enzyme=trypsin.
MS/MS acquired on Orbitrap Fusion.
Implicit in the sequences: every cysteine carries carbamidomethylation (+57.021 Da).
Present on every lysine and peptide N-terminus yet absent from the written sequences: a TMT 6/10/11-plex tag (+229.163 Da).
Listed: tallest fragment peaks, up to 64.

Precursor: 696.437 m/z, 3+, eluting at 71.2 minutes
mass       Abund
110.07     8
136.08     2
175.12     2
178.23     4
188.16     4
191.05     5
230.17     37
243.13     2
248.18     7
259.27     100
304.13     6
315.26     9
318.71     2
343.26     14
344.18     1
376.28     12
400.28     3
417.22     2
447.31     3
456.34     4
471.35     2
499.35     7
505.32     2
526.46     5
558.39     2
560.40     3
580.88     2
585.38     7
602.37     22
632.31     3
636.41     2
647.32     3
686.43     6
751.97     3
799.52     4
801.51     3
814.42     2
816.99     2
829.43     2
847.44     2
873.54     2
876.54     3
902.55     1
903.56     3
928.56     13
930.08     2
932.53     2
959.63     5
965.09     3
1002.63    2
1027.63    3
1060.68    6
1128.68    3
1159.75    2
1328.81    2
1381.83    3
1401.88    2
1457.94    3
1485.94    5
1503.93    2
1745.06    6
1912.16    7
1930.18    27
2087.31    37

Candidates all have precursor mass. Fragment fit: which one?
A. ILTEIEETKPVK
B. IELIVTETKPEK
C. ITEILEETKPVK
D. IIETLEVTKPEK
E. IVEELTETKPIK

D, which is IIETLEVTKPEK. Ion matches (b and y): 9 for A, 12 for B, 8 for C, 18 for D and 3 for E.

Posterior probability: 0.99
What each peak is: 2087.31 -> precursor+, 230.17 -> cleaved tag, 602.37 -> y3+, 343.26 -> b1+, 928.56 -> b6+, 376.28 -> y1+, 315.26 -> a1+, 585.38 -> b3+, 686.43 -> b4+, 1745.06 -> y11+, 1060.68 -> y5+, 959.63 -> y4+, 1485.94 -> b9+, 456.34 -> b2+, 799.52 -> b5+, 1027.63 -> b7+, 751.97 -> y9++, 1457.94 -> a9+, 1128.68 -> b8+, 1401.88 -> y8+, 558.39 -> internal-VTK, 505.32 -> y2+, 1159.75 -> y6+, 344.18 -> internal-IET